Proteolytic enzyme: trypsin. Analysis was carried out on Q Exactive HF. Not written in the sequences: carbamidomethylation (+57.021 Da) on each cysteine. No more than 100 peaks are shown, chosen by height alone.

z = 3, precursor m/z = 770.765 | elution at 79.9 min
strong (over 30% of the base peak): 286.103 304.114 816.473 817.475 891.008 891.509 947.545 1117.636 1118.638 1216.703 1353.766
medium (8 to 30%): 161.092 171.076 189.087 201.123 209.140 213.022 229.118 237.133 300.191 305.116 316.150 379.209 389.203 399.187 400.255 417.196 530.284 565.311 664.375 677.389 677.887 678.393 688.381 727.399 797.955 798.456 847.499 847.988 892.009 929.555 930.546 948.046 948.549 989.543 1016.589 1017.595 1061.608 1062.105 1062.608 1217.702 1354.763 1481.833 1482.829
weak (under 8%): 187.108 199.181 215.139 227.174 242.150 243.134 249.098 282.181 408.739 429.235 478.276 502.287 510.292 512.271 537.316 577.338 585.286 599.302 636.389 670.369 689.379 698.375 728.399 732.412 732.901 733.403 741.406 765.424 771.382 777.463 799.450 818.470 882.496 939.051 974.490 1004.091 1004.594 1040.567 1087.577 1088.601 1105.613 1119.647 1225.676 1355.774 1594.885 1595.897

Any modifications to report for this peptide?
Modifications to report: none.

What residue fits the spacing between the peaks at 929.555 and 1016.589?
Difference 87.034, in line with serine (S) (residue mass 87.032).

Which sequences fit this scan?
- TSDLLSVLQHVTSLPYRPGVK, 99%

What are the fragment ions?
y4 (400.26); y7 (816.47); y7^2 (408.74); y8 (929.56); y9 (1016.59); y10 (1117.64); y11 (1216.70); y12 (1353.77); y12^2 (677.39); y13 (1481.83); y13^2 (741.41); y14^2 (797.96); y15^2 (847.50); y16^2 (891.01); y17^2 (947.55); y18^2 (1004.09); y19^2 (1061.61); b2 (189.09); b3 (304.11); b4 (417.20); b5 (530.28); y13-18^2 (732.41); y13-17^2 (732.90); y16-17^2 (882.50); b2-18 (171.08); b3-18 (286.10); b4-18 (399.19); b5-18 (512.27); b6-18 (599.30); b7-18 (698.38); a2 (161.09); a4 (389.20); a5 (502.29); internal SV (187.11); internal LL-28 (199.18); internal LS (201.12); internal HV-28 (209.14); internal LL (227.17); internal DL (229.12); internal HV (237.13); internal LQ (242.15); internal LSV-18 (282.18); internal LSV (300.19); internal SDL (316.15); internal LQH (379.21); internal SDLL (429.24); internal VLQH (478.28); internal PYRPGV (670.37); b3 13C (305.12); y12^2 13C (677.89); y12^2 13C2 (678.39); y13-17^2 13C (733.40); y14^2 13C (798.46); y7 13C (817.48); y16^2 13C (891.51); y16^2 13C2 (892.01); y17^2 13C (948.05); y17^2 13C2 (948.55); y18^2 13C (1004.59); y9 13C (1017.60); y19^2 13C (1062.11); y19^2 13C2 (1062.61); y10 13C (1118.64); y10 13C2 (1119.65); y11 13C (1217.70); y12 13C (1354.76); y12 13C2 (1355.77); y13 13C (1482.83)

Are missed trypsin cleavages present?
No missed sites.